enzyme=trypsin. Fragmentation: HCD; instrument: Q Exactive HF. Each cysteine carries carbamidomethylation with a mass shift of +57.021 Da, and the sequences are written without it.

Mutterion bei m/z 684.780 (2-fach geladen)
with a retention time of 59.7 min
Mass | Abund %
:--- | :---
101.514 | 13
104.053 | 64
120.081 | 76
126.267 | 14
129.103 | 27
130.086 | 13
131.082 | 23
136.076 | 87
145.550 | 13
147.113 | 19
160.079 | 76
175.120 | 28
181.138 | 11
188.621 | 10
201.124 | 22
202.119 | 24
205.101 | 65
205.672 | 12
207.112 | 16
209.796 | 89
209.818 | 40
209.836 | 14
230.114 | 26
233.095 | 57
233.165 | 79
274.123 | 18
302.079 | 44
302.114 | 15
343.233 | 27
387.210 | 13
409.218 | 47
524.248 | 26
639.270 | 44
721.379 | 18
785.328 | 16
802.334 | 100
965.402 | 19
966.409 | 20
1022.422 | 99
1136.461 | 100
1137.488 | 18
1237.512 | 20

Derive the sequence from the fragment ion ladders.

Since the precursor at m/z 684.780 has charge 2+, its neutral mass is 1367.545 Da.

y ladder, read from the C-terminal end, beginning with water plus a proton (19.018):
y1 175.120: +156.102 = R
y3 409.218: +234.098 = a gap (could be A + Y, or F + S, or H + P, in either order)
y4 524.248: +115.030 = D
y5 639.270: +115.022 = D
y6 802.334: +163.064 = Y
y7 965.402: +163.068 = Y
y8 1022.422: +57.020 = G
y9 1136.461: +114.039 = N
y10 1237.512: +101.051 = T
Between the last y ion and the whole peptide (MH+): 131.04 = M

Combined: MTNGYYDD[234.098]R. These steps give only the mass of each gap.

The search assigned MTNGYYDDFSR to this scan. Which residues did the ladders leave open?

234.098 = FS (calculated 234.100)
Peptide mass: 1367.545 Da (calculated).

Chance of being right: 99%
Interpreted peaks: 175.12 is y1, 409.22 is y3, 524.25 is y4, 639.27 is y5, 802.33 is y6, 965.40 is y7, 1022.42 is y8, 1136.46 is y9, 1237.51 is y10, 233.10 is b2, 205.10 is a2, 104.05 is imm. M, 120.08 is imm. F, 136.08 is imm. Y, 966.41 is y7 isotope